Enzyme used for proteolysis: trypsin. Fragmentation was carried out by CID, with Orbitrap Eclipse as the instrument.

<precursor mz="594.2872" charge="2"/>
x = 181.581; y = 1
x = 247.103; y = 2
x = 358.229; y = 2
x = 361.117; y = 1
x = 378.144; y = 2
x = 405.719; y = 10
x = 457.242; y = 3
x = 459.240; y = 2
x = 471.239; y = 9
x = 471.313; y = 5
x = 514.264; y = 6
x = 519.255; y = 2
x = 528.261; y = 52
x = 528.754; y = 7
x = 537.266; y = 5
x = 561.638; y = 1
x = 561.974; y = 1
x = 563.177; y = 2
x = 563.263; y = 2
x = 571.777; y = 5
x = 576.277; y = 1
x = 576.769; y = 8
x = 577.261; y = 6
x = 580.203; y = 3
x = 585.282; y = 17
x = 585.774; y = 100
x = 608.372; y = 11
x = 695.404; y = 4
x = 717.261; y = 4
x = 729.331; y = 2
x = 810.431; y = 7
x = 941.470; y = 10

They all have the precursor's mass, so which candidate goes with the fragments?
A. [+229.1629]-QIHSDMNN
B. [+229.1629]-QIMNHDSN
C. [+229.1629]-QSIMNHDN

Select A ([+229.1629]-QIHSDMNN). The b and y ion matches total 13 for A, 4 for B and 2 for C.

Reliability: 99%
Fragment assignments: 247.103 y(2); 358.229 b(1); 361.117 y(3)-NH3; 378.144 y(3); 405.719 b(5) 2+; 471.239 b(6) 2+; 471.313 b(2); 519.255 b(7)-H2O 2+; 528.261 b(7) 2+; 563.177 y(5)-NH3; 580.203 y(5); 585.282 precursor-H2O 2+; 585.774 precursor-NH3 2+; 608.372 b(3); 695.404 b(4); 717.261 y(6); 810.431 b(5); 941.470 b(6)